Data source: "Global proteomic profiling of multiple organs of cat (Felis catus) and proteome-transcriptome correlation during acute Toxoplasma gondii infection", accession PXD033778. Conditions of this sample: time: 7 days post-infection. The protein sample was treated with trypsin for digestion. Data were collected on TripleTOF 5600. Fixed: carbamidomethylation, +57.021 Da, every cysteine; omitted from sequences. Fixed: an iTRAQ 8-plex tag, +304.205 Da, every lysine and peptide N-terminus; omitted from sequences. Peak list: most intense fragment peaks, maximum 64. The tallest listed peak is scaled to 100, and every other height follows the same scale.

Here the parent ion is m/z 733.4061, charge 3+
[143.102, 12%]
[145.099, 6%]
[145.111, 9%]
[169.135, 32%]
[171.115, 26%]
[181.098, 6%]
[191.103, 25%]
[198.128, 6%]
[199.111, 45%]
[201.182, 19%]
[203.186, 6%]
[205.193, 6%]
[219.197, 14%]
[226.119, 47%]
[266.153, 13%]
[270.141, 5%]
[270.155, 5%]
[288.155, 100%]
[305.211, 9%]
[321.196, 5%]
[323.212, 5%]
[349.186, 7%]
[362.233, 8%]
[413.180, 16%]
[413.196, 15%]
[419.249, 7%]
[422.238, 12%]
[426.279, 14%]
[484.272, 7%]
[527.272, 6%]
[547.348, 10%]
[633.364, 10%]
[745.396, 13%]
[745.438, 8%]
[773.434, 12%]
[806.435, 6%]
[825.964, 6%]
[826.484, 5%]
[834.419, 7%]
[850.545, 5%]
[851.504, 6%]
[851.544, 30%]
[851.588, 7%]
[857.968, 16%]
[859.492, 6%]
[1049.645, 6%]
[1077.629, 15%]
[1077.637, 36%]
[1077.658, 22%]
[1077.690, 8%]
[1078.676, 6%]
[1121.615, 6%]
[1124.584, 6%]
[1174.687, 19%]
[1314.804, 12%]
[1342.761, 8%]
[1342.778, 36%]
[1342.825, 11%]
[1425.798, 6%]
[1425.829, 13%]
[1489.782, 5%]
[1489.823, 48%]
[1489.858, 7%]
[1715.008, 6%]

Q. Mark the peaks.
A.
- y2, 191.103
- y3, 288.155
- y5, 484.272
- b1, 362.233
- b2, 419.249
- b3, 851.544
- b3 2+, 426.279
- b5, 1077.658
- b6, 1174.687
- b8, 1342.778
- b9, 1489.823
- b11 2+, 857.968
- y3-H2O, 270.141
- b9-CH4SO, 1425.829
- a5, 1049.645
- internal-PPAM[+15.9949], 413.180
- internal-PQPV, 422.238
- cleaved tag, 305.211

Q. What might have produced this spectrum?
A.
* GGKPEPPAM[+15.9949]PQPVPTA | confident

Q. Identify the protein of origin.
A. Small ribosomal subunit protein uS3 (RPS3, A0ABI7ZXA7), residues 229 to 244.

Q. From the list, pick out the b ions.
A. b1, b2, b3, b5, b6, b8, b9 and b11.